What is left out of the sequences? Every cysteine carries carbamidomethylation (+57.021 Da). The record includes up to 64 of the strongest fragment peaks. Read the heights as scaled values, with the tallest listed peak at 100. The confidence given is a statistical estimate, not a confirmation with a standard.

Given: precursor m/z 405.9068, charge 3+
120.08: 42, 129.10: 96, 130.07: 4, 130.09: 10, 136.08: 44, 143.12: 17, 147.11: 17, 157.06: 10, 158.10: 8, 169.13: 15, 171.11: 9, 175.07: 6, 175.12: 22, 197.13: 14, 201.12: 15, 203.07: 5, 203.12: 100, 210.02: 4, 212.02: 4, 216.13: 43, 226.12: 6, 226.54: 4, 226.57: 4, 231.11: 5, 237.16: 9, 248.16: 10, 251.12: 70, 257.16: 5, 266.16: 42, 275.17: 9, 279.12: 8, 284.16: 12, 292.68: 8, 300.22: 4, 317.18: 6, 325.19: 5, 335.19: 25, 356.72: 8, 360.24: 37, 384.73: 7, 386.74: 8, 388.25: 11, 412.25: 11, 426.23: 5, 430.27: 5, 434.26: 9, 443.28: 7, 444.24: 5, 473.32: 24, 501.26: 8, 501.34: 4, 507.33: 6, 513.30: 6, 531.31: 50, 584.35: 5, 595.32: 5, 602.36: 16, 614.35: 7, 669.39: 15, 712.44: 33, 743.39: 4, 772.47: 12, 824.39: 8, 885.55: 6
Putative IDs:
* IIVFEGLLSQP - doubtful
* SDERVKLIQK - doubtful
Precursor neutral mass: 1214.699 Da
Fragment assignments (best match): 120.08 immonium F, 473.32 b4, 602.36 b5, 772.47 b7, 614.35 y6, 885.55 b8, 226.12 y2-18, 584.35 b5-18, 426.23 y4-18, 444.24 y4, 743.39 y7

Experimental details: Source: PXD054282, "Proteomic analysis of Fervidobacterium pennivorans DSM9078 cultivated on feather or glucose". The sample comes from Fervidobacterium pennivorans DSM 9078. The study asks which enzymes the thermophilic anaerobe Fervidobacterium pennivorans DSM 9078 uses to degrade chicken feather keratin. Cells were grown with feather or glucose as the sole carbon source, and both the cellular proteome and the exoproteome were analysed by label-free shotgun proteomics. Conditions of this sample: strain: DSM 9078; genome: CP003260. The digesting enzyme was trypsin. MS instrument: Orbitrap Exploris 480.